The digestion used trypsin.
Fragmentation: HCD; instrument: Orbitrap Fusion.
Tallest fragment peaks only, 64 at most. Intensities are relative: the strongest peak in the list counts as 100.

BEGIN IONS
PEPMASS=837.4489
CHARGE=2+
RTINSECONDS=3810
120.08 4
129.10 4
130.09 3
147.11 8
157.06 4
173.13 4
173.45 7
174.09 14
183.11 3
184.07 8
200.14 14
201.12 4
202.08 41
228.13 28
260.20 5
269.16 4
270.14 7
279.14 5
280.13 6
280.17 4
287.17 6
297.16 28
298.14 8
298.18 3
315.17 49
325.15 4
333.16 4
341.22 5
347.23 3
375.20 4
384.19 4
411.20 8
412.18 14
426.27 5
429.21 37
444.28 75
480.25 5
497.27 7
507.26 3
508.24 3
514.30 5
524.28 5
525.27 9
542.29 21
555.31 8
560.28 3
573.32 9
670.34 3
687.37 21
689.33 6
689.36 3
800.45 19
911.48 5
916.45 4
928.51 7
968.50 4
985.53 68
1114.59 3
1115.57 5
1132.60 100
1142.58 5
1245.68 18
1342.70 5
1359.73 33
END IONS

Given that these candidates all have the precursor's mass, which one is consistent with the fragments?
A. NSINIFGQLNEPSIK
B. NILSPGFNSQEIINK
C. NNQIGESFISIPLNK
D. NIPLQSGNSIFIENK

Candidate A.

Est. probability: 99%
Assignments: 120.08 [imm. F], 129.10 [y1-H2O+], 130.09 [y1-NH3+], 147.11 [y1+], 173.13 [internal SI-CO], 174.09 [a2+], 183.11 [internal SI-H2O], 184.07 [b2-H2O+], 200.14 [internal IN-CO], 201.12 [internal SI], 202.08 [b2+], 228.13 [internal IN], 260.20 [y2+], 280.17 [internal PSI-H2O], 287.17 [a3+], 297.16 [b3-H2O+], 298.14 [b3-NH3+], 298.18 [internal PSI], 315.17 [b3+], 333.16 [internal FGQ], 341.22 [internal INI], 347.23 [y3+], 375.20 [internal NIF], 411.20 [b4-H2O+], 412.18 [b4-NH3+], 426.27 [y4-H2O+], 429.21 [b4+], 444.28 [y4+], 514.30 [a5+], 524.28 [b5-H2O+], 525.27 [b5-NH3+], 542.29 [b5+], 555.31 [y5-H2O+], 573.32 [y5+], 670.34 [y6-NH3+], 687.37 [y6+], 689.36 [b6+], 800.45 [y7+], 911.48 [y8-NH3+], 928.51 [y8+], 968.50 [y9-NH3+], 985.53 [y9+], 1114.59 [y10-H2O+], 1115.57 [y10-NH3+], 1132.60 [y10+], 1245.68 [y11+], 1342.70 [y12-NH3+], 1359.73 [y12+]